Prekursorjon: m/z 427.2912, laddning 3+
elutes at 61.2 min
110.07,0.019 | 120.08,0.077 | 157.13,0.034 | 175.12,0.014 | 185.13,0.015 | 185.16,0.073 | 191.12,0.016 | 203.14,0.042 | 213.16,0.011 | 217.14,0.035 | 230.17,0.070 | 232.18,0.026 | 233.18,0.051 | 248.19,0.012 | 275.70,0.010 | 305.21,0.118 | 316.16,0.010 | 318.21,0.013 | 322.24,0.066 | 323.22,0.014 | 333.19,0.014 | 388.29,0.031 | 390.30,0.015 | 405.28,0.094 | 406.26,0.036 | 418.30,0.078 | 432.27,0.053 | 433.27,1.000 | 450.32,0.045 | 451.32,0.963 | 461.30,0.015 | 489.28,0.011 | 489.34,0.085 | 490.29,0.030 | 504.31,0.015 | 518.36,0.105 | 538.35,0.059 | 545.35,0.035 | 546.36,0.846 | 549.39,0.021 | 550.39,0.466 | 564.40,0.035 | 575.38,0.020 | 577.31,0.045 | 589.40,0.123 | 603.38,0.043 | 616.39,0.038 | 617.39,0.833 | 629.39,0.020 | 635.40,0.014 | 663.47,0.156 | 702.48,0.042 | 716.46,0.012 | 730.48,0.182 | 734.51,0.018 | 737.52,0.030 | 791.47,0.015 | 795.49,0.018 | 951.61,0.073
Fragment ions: y1 (451.32), y2 (550.39), y2^2 (275.70), y3 (663.47), b1 (418.30), b2 (489.34), b4 (617.39), b5 (730.48), y4-H2O (702.48), a1 (390.30), a4 (589.40), internal IV-CO (185.16), internal IV (213.16), whole tag (305.21)
Possible sequences:
#1 [+304.2071]-IAAGIVK[+304.2071] (confidence 0.40)
#2 [+304.2071]-LAAGLVK[+304.2071] (confidence 0.40)
#3 [+304.2071]-IAGAIVK[+304.2071] (confidence 0.15)

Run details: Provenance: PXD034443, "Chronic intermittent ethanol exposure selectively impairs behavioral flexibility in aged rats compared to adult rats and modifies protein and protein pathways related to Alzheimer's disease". The sample was sourced from Rattus norvegicus. Experimental condition: material: hippocampus; time: aged (70 weeks old at start); tmt mix: ethanol gavage and water gavage rats; fraction: 5. Digestion protease: trypsin. Acquisition instrument: Q Exactive HF.